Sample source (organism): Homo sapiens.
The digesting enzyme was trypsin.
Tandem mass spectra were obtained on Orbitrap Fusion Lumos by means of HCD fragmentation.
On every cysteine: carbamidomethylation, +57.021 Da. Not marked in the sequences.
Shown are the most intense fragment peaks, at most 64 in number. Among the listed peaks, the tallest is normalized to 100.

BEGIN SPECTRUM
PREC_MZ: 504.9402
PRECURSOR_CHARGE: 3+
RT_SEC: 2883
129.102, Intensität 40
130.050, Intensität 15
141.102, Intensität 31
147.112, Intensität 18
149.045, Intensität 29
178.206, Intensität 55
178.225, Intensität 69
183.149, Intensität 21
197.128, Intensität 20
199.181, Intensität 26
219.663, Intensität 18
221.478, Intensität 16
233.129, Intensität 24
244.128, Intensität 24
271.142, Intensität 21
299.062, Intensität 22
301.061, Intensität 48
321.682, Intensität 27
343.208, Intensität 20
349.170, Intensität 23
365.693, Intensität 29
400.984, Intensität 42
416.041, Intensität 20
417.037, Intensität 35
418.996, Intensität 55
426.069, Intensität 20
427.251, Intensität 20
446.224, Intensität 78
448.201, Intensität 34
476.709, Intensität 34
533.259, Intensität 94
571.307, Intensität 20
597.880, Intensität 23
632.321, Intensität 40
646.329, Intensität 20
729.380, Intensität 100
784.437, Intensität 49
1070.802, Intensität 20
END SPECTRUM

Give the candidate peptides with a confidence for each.
APLK[GG]PYPVSPSDK
Match probability: 0.99

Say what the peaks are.
147.112 y(1) +K | 349.170 y(3) +SD | 446.224 y(4) +P | 533.259 y(5) +S | 632.321 y(6) +V | 729.380 y(7) +P | 784.437 b(6) | 129.102 y(1)-H2O | 244.128 y(2)-H2O | 141.102 a(2)